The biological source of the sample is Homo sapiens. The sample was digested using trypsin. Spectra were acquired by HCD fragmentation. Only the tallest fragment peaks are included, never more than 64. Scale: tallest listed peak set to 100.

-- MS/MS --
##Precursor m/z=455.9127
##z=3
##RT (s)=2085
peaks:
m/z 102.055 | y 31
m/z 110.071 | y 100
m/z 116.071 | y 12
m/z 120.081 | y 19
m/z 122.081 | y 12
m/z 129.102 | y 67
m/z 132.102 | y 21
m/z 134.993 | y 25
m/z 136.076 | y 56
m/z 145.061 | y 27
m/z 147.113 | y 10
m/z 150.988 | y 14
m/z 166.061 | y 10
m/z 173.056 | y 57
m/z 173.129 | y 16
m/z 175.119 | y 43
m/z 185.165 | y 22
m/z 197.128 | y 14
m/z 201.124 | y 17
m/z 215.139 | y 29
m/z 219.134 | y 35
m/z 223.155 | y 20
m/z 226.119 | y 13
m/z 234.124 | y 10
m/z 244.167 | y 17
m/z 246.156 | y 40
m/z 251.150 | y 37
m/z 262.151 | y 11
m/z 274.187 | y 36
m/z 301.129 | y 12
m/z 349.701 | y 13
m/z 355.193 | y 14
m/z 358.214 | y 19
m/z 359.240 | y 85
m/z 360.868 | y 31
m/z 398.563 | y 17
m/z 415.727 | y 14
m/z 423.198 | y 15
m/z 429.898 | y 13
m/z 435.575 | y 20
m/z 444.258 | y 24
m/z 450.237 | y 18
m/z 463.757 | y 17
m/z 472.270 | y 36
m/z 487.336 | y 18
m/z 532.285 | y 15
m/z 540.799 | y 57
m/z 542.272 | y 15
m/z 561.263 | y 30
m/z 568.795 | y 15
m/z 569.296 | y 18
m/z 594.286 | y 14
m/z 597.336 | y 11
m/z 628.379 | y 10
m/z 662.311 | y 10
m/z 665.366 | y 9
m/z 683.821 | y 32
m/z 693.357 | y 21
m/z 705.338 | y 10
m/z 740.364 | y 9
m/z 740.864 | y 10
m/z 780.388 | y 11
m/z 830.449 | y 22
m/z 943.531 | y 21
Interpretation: (+43.01)-ELHLDNNKLAR
Confidence in the match: 0.99
Competing matches: none found
Formula: C57H96N20O19
Calculated monoisotopic mass: 1364.7161 Da
Precursor error: +0.2 ppm
Intensity explained: 50%
Bonds covered: 9 of 10
Residues the ladder does not order: none
Assignments:
175.119 y1
246.156 y2
359.240 y3
487.336 y4
358.214 y6²⁺
830.449 y7
415.727 y7²⁺
943.531 y8
472.270 y8²⁺
540.799 y9²⁺
360.868 y9³⁺
597.336 y10²⁺
398.563 y10³⁺
173.056 b1
423.198 b3
349.701 y6-NH3²⁺
463.757 y8-NH3²⁺
532.285 y9-NH3²⁺
145.061 a1
450.237 precursor-NH3³⁺
223.155 internal LH-CO
251.150 internal LH
102.055 immonium E
110.071 immonium H